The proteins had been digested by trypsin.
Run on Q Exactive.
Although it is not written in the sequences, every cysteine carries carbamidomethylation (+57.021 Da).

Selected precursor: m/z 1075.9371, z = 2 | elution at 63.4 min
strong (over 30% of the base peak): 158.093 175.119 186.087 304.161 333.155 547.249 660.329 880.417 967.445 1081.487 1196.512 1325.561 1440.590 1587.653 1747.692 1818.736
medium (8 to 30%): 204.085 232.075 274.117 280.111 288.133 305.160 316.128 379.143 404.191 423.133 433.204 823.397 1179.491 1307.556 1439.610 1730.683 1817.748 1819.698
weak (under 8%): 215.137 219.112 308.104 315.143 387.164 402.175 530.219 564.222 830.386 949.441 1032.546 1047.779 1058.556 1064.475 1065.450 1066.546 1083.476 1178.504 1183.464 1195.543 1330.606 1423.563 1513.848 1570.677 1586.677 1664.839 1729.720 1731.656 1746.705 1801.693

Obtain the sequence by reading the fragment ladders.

Precursor: m/z 1075.9371; charge: 2+; neutral mass: 2149.860 Da.

y ladder, read from the C-terminal end, beginning with water plus a proton (19.018):
y1 175.119: +156.101 = R
y2 304.161: +129.042 = E
y3 433.204: +129.043 = E
y4 547.249: +114.045 = N
y5 660.329: +113.080 = L/I
y6 823.397: +163.068 = Y
y7 880.417: +57.020 = G
y8 967.445: +87.028 = S
y9 1081.487: +114.042 = N
y10 1196.512: +115.025 = a gap consistent with D
y11 1325.561: +129.049 = E
y12 1440.590: +115.029 = D
y13 1587.653: +147.063 = F
y14 1747.692: +160.039 = C(+57.02)
y15 1818.736: +71.044 = A
How far from the last y ion to MH+? 332.13 = residues not identified by this step

We read the b series from the N-terminus, starting from a proton (1.007):
b2 186.087: +185.080 = a gap (could be A + N, or G + Q, in either order)
b3 333.155: +147.068 = F
b4 404.191: +71.036 = A
b5 564.222: +160.031 = C(+57.02)

Sequence with mass gaps: <gap 185.080>FACFDE<gap 115.025>NSGYLNEER. L stands for leucine or isoleucine, which have the same mass.

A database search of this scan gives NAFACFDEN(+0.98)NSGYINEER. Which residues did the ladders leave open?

- NA: calculated 185.080, observed 185.080
- N(+0.98): calculated 115.027, observed 115.025
Whole peptide: calculated 2149.865 Da, measured 2149.860.

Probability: 0.95
Peak identities:
158.093	a2
175.119	y1
186.087	b2
219.112	internal-AF
232.075	internal-AC
280.111	internal-CF-CO
304.161	y2
305.160	a3
308.104	internal-CF
315.143	b3-H2O
316.128	b3-NH3
333.155	b3
379.143	internal-FAC
387.164	b4-NH3
404.191	b4
423.133	internal-CFD
433.204	y3
530.219	y4-NH3
547.249	y4
564.222	b5
660.329	y5
823.397	y6
880.417	y7
949.441	y8-H2O
967.445	y8
1064.475	y9-NH3
1081.487	y9
1178.504	y10-H2O
1179.491	y10-NH3
1196.512	y10
1307.556	y11-H2O
1325.561	y11
1423.563	y12-NH3
1440.590	y12
1587.653	y13
1747.692	y14
1801.693	y15-NH3
1818.736	y15